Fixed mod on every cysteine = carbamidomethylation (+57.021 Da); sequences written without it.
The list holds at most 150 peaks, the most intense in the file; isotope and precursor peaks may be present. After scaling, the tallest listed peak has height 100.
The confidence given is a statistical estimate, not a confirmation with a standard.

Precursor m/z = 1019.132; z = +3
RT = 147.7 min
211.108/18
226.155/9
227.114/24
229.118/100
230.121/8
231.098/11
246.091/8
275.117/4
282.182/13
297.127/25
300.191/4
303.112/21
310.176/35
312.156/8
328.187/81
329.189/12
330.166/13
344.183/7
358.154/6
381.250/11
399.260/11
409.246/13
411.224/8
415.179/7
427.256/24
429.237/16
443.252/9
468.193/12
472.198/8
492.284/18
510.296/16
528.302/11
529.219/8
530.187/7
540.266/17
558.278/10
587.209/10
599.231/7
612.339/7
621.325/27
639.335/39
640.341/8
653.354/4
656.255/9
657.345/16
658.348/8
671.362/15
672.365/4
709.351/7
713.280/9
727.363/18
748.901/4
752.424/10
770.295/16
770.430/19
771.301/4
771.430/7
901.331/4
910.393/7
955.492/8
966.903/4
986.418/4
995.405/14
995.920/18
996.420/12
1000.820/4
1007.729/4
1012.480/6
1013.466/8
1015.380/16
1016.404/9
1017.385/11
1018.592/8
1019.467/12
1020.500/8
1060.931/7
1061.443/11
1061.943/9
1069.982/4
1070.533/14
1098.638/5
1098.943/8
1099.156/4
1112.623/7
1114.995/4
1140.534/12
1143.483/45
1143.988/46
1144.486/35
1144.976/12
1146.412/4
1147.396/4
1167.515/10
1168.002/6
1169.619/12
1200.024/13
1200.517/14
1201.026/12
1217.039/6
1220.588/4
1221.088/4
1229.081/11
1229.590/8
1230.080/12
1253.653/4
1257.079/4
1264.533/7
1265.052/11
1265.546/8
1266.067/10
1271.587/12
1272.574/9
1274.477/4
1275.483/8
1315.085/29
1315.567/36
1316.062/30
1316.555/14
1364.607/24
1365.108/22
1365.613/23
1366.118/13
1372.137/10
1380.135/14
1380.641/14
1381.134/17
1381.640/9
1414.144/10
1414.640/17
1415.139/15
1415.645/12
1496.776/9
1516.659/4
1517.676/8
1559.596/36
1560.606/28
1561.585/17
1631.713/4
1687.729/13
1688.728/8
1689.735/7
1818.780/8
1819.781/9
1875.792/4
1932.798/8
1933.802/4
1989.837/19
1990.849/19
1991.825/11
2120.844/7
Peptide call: EVVVTEIPKEEKDPGMGAMGGMGGGMGGGMF
Certainty: confident, 99%
PTMs: none; Chemical formula: C128H207N33O43S5; Intensity explained: 60%; Cleavages seen: 18 of 30
Peaks accounted for:
211.108 b2-H2O
226.155 internal PK
229.118 b2
230.121 b2 M+1
231.098 internal TE
246.091 internal GMG
297.127 y2
300.191 a3
303.112 internal GGMG
310.176 b3-H2O
312.156 internal VTE-H2O
328.187 b3
329.189 b3 M+1
330.166 internal VTE
344.183 internal TEI
399.260 a4
409.246 b4-H2O
427.256 b4
429.237 internal VVTE
443.252 internal VTEI
468.193 y5
510.296 b5-H2O
528.302 b5
599.231 y6
612.339 internal PKEEK
639.335 b6-H2O
640.341 b6-H2O M+1
656.255 y7
657.345 b6
658.348 b6 M+1
713.280 y8
727.363 internal PKEEKD
748.901 b13²⁺
752.424 b7-H2O
770.295 y9
770.430 b7
771.301 y9 M+1
771.430 b7 M+1
901.331 y10
955.492 b18²⁺
1012.480 b19-NH3²⁺
1013.466 prec-NH3³⁺
1015.380 y12
1143.483 y24²⁺
1143.988 y24²⁺ M+1
1144.486 y24²⁺ M+2
1146.412 y13
1200.024 y25²⁺
1200.517 y25²⁺ M+1
1201.026 y25²⁺ M+2
1229.081 b25²⁺
1229.590 b25²⁺ M+1
1253.653 b11
1264.533 y26²⁺
1274.477 y15
1315.085 y27²⁺
1364.607 y28²⁺
1365.108 y28²⁺ M+1
1365.613 y28²⁺ M+2
1366.118 y28²⁺ M+3
1380.135 b29²⁺
1380.641 b29²⁺ M+1
1381.134 b29²⁺ M+2
1381.640 b29²⁺ M+3
1414.144 y29²⁺
1414.640 y29²⁺ M+1
1415.139 y29²⁺ M+2
1415.645 y29²⁺ M+3
1496.776 b13
1559.596 y18
1560.606 y18 M+1

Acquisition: Taxonomy: Homo sapiens. HLA peptides isolated from glioblastoma cell lines with or without decitabine treatment; LC-MS/MS on Q Exactive instruments. The sample: material: glioblastoma cell line cells. For these spectra the fragmentation method was HCD.